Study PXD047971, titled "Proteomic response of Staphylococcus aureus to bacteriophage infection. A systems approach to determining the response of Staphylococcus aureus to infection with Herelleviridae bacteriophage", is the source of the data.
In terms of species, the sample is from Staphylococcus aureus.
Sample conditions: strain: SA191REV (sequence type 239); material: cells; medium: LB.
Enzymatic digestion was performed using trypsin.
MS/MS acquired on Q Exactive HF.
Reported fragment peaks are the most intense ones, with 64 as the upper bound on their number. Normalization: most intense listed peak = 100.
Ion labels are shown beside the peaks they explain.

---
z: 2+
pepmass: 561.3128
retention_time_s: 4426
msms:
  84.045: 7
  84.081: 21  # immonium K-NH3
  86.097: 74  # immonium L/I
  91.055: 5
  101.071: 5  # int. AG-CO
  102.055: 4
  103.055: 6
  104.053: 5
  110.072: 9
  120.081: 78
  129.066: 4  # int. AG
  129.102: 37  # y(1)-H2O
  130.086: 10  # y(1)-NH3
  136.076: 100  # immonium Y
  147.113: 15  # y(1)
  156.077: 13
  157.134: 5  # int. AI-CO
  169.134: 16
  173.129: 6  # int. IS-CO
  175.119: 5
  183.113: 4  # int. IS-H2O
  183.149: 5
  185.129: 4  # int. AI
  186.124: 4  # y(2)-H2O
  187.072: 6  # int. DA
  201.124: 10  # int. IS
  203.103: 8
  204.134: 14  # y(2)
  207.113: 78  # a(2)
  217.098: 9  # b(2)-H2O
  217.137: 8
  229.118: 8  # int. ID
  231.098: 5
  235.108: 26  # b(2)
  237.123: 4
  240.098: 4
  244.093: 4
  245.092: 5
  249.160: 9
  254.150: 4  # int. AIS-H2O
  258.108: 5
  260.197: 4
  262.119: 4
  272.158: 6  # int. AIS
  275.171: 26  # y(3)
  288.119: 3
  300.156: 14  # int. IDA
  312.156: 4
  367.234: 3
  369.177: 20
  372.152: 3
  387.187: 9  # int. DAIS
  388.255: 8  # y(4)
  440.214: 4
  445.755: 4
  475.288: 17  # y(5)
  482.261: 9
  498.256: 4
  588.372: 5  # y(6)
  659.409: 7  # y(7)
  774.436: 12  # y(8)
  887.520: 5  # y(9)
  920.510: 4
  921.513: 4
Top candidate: AYIDAISIAGK [99%]
Modified residues: none
Calculated monoisotopic mass: 1120.6128 Da
Precursor error: -1.6 ppm
Cleavages seen: 9 of 10
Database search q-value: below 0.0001
Protein match: FMN-dependent NADH:quinone oxidoreductase (azoR, Q932K5)
Residues: 110-120
Species: Staphylococcus aureus
Precursor neutral mass: 1120.611 Da
Residues the ladder does not order: A1-Y2